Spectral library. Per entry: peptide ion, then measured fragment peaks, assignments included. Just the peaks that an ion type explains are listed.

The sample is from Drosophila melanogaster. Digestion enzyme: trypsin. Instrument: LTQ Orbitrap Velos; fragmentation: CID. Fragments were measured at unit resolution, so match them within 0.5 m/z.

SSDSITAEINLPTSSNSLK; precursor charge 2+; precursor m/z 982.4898
591.35 <3> <b6+>
635.40 <3> <y6+>
644.20 <3> <b7-H2O+>
773.45 <8> <b8-H2O+>
791.41 <6> <b8+>
833.49 <100> <y8+>
834.50 <37> <y8+ M+1>
886.38 <11> <b9-H2O+>
904.49 <8> <b9+>
946.47 <25> <y9+>
947.48 <18> <y9+ M+1>
1000.46 <3> <b10-H2O+>
1001.45 <3> <b10-NH3+>
1018.45 <4> <b10+>
1019.52 <3> <b10+ M+1>
1043.49 <4> <y10-NH3+>
1060.53 <37> <y10+>
1061.55 <21> <y10+ M+1>
1113.67 <11> <b11-H2O+>
1114.65 <9> <b11-H2O+ M+1>
1131.52 <30> <b11+>
1132.51 <13> <b11+ M+1>
1173.58 <25> <y11+>
1174.62 <19> <y11+ M+1>
1302.69 <14> <y12+>
1303.73 <11> <y12+ M+1>
1373.63 <8> <y13+>
1374.75 <4> <y13+ M+1>
1474.77 <9> <y14+>
Confidence: 99%